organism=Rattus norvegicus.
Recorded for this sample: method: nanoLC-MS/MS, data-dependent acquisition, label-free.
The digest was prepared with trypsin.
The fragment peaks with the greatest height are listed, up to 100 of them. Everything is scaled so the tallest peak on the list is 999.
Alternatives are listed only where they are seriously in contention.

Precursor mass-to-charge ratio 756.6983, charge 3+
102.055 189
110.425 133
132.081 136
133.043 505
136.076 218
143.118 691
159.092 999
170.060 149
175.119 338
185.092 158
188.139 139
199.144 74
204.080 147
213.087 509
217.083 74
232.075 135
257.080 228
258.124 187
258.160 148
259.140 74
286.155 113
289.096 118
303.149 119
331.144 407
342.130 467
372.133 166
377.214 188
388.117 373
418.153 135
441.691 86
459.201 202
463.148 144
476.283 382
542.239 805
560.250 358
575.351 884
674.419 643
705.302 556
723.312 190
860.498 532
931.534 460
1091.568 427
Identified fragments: 175.119 y1; 377.214 y3; 476.283 y4; 575.351 y5; 674.419 y6; 860.498 y7; 931.534 y8; 1091.568 y9; 331.144 b2; 459.201 b3; 560.250 b4; 723.312 b5; 259.140 y2-NH3; 542.239 b4-H2O; 705.302 b5-H2O; 143.118 a1; 303.149 a2; 185.092 int(PD-CO); 199.144 int(VV); 204.080 int(C(cam)A-CO); 213.087 int(PD); 232.075 int(C(cam)A); 258.124 int(AW); 258.160 int(WV-CO); 286.155 int(WV); 289.096 int(C(cam)Q); 342.130 int(PDE); 418.153 int(C(cam)AW); 102.055 immonium E; 133.043 immonium C(cam); 136.076 immonium Y; 159.092 immonium W
Proposed peptides:
  (cam)-IC(cam)QTYPDEIC(cam)AWVVVTTR (90%)
Calculated monoisotopic mass: 2267.0715 Da; Precursor error: +0.7 ppm; Explained intensity: 87%; Observed mass: 2267.073 Da; Order not fixed by the main ion series: I1-C2, P6-I9